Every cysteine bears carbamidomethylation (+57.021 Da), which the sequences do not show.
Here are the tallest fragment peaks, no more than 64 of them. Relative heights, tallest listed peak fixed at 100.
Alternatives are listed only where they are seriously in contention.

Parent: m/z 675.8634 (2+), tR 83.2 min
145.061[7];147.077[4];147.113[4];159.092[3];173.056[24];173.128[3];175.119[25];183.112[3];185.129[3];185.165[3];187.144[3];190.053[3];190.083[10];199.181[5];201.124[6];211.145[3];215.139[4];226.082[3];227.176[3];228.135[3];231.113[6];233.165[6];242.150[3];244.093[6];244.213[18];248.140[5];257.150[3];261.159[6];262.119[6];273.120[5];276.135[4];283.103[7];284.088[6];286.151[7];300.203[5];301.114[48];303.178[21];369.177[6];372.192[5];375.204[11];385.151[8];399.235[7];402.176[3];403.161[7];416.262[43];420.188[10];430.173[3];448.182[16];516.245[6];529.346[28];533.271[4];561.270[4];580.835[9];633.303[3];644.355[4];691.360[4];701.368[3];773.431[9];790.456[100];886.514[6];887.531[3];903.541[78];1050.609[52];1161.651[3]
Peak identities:
145.061: a2
173.056: b2
175.119: y1
199.181: IL-CO internal
227.176: IL internal
228.135: LN internal
233.165: FL-CO internal
242.150: LQ internal
244.093: DQ internal
248.140: QF-CO internal
261.159: FL internal
262.119: NF internal
273.120: a3
276.135: QF internal
283.103: b3-H2O
284.088: b3-NH3
286.151: y2-NH3
301.114: b3
303.178: y2
375.204: FLN internal
399.235: y3-NH3
416.262: y3
420.188: a4
430.173: b4-H2O
448.182: b4
529.346: y4
533.271: a5
561.270: b5
773.431: y6-NH3
790.456: y6
886.514: y7-NH3
903.541: y7
1050.609: y8
1161.651: y9-NH3
Interpretation: GDQFLNFILQR (99%)
Mods: none | Monoisotopic mass: 1349.7092 Da | Error: +2.3 ppm | Intensity explained: 80% | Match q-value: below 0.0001 | Protein match: Uncharacterized protein (EHI_096670, C4LWH9) | Position in protein: 1344-1354 | Organism: Entamoeba histolytica

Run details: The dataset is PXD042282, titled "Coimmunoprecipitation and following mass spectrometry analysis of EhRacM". Species of origin: Entamoeba histolytica HM-1:IMSS. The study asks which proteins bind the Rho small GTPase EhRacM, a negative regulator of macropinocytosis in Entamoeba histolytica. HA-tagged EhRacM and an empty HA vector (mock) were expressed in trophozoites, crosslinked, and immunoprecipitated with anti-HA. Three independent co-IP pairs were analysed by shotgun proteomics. Conditions of this sample: strain: HM-1:IMSS; material: trophozoites; genotype: HA-EhRacM overexpression; treatment: DSP crosslinking; medium: BIS medium; extract: anti-HA co-immunoprecipitation eluate. Cleavage enzyme: trypsin. Which instrument? Orbitrap Fusion Lumos.